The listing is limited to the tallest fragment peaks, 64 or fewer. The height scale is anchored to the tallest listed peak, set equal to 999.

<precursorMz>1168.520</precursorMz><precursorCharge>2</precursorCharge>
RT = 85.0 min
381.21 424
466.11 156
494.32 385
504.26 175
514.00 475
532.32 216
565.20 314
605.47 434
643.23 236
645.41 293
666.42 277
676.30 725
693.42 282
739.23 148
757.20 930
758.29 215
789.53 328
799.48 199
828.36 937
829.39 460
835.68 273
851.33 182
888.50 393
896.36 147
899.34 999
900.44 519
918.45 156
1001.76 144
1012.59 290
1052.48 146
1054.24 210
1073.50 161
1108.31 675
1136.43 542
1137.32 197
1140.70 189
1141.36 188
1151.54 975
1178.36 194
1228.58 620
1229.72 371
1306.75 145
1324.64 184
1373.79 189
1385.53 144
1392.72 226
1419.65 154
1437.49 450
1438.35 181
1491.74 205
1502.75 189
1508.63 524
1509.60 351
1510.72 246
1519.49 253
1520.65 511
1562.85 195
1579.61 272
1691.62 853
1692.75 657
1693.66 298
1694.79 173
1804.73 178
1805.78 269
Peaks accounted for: 514.00 y4; 643.23 y5 +E; 757.20 y6 +N; 828.36 y7 +A; 899.34 y8 +A; 1012.59 y9 +L; 1141.36 y10 +E; 1228.58 y11 +S; 1519.49 y13 +QY; 1691.62 y15 +GD; 1804.73 y16 +L; 532.32 b4; 645.41 b5 +L; 1108.31 b9; 1324.64 b11 +SE; 1437.49 b12 +L; 1508.63 b13 +A; 1579.61 b14 +A; 739.23 y6-H2O; 1178.36 b10-NH3; 1419.65 b12-H2O; 1805.78 b16-NH3; 504.26 a4; 758.29 y6 13C; 829.39 y7 13C; 900.44 y8 13C; 1229.72 y11 13C; 1438.35 b12 13C; 1509.60 b13 13C; 1692.75 y15 13C
Putative IDs:
- M(+15.99)QQQLGDQYSELAANEGYM(+15.99)K (0.99)
Chemical formula: C97H150N26O37S2; Calculated monoisotopic mass: 2335.0097 Da; Bond coverage: 11 of 19; Protein match: Periplasmic chaperone PpiD (ppiD, P0ADY1); Protein positions: 66-85; Protein's organism: Escherichia coli; Observed mass: 2335.025 Da; Order taken from the database: M1-Q4, G6-D7, Q8-Y9, G17-K20

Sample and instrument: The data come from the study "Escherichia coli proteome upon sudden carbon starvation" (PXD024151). Organism of origin: Escherichia coli. Experimental condition: material: cells. The peptides result from digestion with trypsin. The spectra come from LTQ Orbitrap Elite, and fragmentation was by CID. Fragments were measured at unit resolution, so match them within 0.5 m/z.